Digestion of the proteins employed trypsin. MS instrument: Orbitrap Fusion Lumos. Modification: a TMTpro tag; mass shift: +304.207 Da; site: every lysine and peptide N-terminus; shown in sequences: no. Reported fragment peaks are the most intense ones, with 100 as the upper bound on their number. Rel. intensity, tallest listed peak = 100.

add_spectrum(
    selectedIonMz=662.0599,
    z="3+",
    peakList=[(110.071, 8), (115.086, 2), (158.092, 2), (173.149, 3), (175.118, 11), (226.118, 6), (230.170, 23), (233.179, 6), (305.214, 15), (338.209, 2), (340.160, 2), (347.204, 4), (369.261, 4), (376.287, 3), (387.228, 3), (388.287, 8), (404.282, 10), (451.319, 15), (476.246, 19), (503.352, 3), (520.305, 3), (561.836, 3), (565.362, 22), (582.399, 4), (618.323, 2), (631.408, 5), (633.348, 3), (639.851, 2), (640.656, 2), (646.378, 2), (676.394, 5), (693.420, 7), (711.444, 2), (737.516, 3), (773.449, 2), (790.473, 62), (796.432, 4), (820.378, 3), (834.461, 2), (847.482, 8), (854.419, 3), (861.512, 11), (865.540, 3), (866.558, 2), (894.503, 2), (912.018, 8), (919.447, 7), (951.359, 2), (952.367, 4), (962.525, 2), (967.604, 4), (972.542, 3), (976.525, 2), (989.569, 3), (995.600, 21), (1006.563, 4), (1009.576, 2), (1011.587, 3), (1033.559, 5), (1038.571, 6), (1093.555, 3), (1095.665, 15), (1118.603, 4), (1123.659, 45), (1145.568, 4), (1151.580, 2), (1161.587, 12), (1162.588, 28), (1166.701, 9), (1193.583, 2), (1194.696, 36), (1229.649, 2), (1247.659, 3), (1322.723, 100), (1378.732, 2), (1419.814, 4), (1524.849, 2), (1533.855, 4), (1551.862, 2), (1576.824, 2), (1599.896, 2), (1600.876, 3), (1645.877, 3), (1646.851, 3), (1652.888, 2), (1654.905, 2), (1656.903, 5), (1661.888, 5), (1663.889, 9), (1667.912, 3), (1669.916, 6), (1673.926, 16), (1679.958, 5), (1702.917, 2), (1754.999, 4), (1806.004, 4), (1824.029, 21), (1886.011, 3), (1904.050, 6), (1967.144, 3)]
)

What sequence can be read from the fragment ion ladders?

Precursor (3+) at m/z 662.0599: neutral mass 1983.158 Da.

y ions in order from the C-terminus, measured from water plus a proton (19.018):
y1 451.319: +432.301 = K(+304.21)
y2 565.362: +114.043 = N
y3 693.420: +128.058 = Q
y4 790.473: +97.053 = P
y5 861.512: +71.039 = A
y6 989.569: +128.057 = Q
y7 1118.603: +129.034 = E
y8 1247.659: +129.056 = E
What remains between the final y ion and the whole peptide (MH+)? 736.51 = K(+304.21) with the terminal +304.21

b ions read from the N-terminal end; the starting point is a proton (1.007):
b1 737.516: +736.509 = K(+304.21) with the terminal +304.21
b2 866.558: +129.042 = E
b3 995.600: +129.042 = E
b4 1123.659: +128.059 = Q
b5 1194.696: +71.037 = A
b7 1419.814: +225.118 = a gap consistent with P + Q
b8 1533.855: +114.041 = N
Last b -> MH+ - H2O (whole peptide): 432.30 = K(+304.21)

The matching sequence is KEEQAPQNK, which has a calculated mass of 1983.157 Da.

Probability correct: 0.99
Assigned peaks:
305.21: tag ion
340.16: internal PQN
369.26: b1²⁺
387.23: y4-NH3²⁺
451.32: y1
565.36: y2
646.38: b6²⁺
676.39: y3-NH3
693.42: y3
737.52: b1
773.45: y4-NH3
790.47: y4
861.51: y5
866.56: b2
967.60: a3
972.54: y6-NH3
989.57: y6
995.60: b3
1095.67: a4
1118.60: y7
1123.66: b4
1166.70: a5
1194.70: b5
1229.65: y8-H2O
1247.66: y8
1419.81: b7
1533.86: b8